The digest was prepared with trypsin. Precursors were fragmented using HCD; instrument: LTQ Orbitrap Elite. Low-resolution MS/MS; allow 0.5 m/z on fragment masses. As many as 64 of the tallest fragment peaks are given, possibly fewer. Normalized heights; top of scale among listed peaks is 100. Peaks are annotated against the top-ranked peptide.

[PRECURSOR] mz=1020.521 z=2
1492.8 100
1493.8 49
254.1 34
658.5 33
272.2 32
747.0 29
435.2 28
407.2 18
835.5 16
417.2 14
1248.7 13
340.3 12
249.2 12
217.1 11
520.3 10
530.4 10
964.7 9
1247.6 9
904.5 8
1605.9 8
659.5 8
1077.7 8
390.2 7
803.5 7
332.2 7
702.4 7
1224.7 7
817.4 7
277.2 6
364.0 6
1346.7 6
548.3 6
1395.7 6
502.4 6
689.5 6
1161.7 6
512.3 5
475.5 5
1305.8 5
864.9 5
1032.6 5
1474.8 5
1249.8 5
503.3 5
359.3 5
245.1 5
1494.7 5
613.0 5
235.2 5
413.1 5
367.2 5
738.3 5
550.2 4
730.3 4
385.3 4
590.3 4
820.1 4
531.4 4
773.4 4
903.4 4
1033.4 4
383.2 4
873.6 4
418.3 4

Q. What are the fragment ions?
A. 359.3: y(3) +LVK, 658.5: y(6) +PTT, 904.5: y(8) +MD, 1032.6: y(9) +Q, 1161.7: y(10) +E, 1248.7: y(11) +S, 1395.7: y(12) +F, 1492.8: y(13) +P, 747.0: y(13)++, 1605.9: y(14) +I, 803.5: y(14)++, 272.2: b(3) +ASI, 435.2: b(4) +Y, 548.3: b(5) +I, 1474.8: y(13)-H2O, 254.1: b(3)-H2O, 417.2: b(4)-H2O, 530.4: b(5)-H2O, 407.2: a(4), 520.3: a(5), 418.3: b(4)-H2O M+1, 531.4: b(5)-H2O M+1, 659.5: y(6) M+1, 1033.4: y(9) M+1, 1493.8: y(13) M+1

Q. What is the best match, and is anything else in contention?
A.
1. ASIYIPFSEQMDPTTLVK | 99%

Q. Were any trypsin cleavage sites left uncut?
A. Count: 0.

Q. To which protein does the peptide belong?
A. SLH domain-containing protein (Ccel_3398, B8I1Q1, Ruminiclostridium cellulolyticum), residues 672 to 689.

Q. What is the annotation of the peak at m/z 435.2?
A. The signal at m/z 435.2 is annotated b(4): the first 4 residues (ASIY), charge 1+.